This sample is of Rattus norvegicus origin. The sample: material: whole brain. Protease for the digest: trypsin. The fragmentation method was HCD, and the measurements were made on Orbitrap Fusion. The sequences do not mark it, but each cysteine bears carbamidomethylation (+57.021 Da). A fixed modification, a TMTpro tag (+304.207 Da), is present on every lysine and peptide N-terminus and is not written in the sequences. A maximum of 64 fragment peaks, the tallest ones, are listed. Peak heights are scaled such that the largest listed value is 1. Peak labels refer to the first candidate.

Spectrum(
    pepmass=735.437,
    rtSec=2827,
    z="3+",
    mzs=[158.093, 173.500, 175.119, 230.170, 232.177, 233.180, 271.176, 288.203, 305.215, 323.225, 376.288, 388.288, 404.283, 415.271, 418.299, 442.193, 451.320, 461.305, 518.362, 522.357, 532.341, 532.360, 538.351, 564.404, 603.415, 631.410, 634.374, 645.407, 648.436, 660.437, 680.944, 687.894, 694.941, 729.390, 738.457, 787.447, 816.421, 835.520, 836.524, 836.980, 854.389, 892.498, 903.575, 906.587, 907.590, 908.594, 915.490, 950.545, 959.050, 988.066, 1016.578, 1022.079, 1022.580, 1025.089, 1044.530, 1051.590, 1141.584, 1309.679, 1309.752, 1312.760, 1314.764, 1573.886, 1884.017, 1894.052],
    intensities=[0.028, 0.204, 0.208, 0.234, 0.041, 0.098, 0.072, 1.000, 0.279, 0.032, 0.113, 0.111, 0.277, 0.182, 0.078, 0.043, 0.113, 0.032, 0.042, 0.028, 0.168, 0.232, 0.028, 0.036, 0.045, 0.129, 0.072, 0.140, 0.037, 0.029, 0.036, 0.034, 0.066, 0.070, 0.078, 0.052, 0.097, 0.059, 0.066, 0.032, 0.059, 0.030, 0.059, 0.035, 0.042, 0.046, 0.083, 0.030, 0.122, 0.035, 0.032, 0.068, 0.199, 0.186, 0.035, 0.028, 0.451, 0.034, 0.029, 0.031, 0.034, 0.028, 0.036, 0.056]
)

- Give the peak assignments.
  175.119: y1+ | 288.203: y2+ | 729.390: y6+ | 816.421: y7+ | 915.490: y8+ | 1044.530: y9+ | 1141.584: y10+ | 1573.886: y11+ | 787.447: y11++ | 836.980: y12++ | 404.283: b1+ | 532.341: b2+ | 631.410: b3+ | 532.360: b4++ | 645.407: b6++ | 694.941: b7++ | 738.457: b8++ | 959.050: b12++ | 158.093: y1-NH3+ | 271.176: y2-NH3+ | 892.498: y13-NH3++ | 950.545: b12-NH3++ | 376.288: a1+ | 603.415: a3+ | 442.193: int PTQD | 660.437: int QVK | 305.215: tag ion

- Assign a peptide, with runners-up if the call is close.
  VQVKPEVSPTQDIR
How sure: 99%

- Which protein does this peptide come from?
  RanBP-type and C3HC4-type zinc finger-containing protein 1 (Rbck1, Q62921), residues 43 to 56.